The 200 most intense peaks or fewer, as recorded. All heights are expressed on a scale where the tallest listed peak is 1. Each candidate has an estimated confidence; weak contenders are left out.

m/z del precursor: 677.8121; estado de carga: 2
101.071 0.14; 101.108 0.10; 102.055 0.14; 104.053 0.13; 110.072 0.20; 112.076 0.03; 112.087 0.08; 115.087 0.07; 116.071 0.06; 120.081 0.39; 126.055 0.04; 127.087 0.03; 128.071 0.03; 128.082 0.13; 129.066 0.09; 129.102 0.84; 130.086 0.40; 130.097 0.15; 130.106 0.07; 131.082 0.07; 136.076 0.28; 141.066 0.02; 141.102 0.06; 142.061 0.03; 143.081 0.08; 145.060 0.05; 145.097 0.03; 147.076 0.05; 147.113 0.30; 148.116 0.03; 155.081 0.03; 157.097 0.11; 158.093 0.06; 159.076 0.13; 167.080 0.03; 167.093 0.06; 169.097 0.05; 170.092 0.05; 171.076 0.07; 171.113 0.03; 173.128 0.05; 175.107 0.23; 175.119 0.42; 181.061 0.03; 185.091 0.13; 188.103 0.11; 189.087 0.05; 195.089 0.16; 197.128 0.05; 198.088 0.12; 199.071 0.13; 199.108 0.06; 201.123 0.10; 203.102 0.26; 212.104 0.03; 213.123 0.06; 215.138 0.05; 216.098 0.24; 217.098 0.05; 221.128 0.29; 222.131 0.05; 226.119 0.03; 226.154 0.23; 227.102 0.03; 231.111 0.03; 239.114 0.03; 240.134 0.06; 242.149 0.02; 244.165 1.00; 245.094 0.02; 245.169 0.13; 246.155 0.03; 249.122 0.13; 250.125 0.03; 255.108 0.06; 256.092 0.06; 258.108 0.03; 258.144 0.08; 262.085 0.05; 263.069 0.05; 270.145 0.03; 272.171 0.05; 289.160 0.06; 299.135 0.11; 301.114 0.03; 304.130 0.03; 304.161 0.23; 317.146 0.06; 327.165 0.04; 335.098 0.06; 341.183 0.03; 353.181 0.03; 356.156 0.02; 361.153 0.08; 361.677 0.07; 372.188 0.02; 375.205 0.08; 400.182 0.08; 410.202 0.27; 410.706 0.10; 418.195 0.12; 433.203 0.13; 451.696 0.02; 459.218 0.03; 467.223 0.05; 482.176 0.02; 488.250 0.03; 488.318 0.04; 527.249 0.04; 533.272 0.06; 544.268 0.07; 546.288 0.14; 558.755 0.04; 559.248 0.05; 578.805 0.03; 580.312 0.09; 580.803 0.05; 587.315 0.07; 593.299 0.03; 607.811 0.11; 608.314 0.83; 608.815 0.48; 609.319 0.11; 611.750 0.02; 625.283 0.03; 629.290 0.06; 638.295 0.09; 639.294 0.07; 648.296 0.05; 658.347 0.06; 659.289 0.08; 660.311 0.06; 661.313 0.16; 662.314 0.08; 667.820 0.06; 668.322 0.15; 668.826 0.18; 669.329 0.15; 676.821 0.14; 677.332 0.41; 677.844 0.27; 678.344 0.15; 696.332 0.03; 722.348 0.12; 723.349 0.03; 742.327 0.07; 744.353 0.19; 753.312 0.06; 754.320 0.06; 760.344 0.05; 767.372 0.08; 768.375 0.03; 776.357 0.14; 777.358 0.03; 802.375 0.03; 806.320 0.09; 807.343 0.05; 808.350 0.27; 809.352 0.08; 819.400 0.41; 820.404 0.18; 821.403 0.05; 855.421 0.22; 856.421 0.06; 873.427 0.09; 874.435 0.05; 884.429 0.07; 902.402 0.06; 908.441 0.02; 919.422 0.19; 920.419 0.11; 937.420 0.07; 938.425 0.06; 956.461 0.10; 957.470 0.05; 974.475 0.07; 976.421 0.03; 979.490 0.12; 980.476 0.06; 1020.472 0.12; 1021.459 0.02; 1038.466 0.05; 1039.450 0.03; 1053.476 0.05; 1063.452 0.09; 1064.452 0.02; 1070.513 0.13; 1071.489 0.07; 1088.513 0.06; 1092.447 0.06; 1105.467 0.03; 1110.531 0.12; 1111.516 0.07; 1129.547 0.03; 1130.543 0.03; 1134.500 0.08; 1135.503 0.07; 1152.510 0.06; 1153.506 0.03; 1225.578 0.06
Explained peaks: y1 at 175.119 | b2 at 203.102 | y2 at 304.161 | a2 at 175.107 | y7-H2O at 919.422 | y5 at 661.313 | y4 at 546.288 | imm E at 102.055 | y3 at 433.203 | b2-H2O at 185.091 | imm M at 104.053 | b4 at 418.195 | y8-H2O at 1020.472 | y7-H2O isotope at 920.419 | b3-H2O at 299.135 | y5 isotope at 662.314 | b4-H2O at 400.182 | y9-H2O at 1134.500 | imm R-NH3 at 112.087 | y9-H2O isotope at 1135.503 | y7 at 937.420 | y9 at 1152.510 | y1-NH3 at 158.093 | b3 at 317.146 | y7 isotope at 938.425 | y8 at 1038.466 | y9 isotope at 1153.506 | y8-NH3 at 1021.459
Putative peptide: TTNTLM[Dioxidation]DLEER
ID confidence: very likely
Also possible: nothing close
Mods: dioxidation on M6; Formula: C53H91N15O24S; Bonds covered: 8 of 10; Taxon: Drosophila melanogaster; Order taken from the database: L5-M6

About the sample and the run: The biological material was derived from Drosophila melanogaster. Digest: trypsin. Acquisition details: instrument Q Exactive, fragmentation HCD.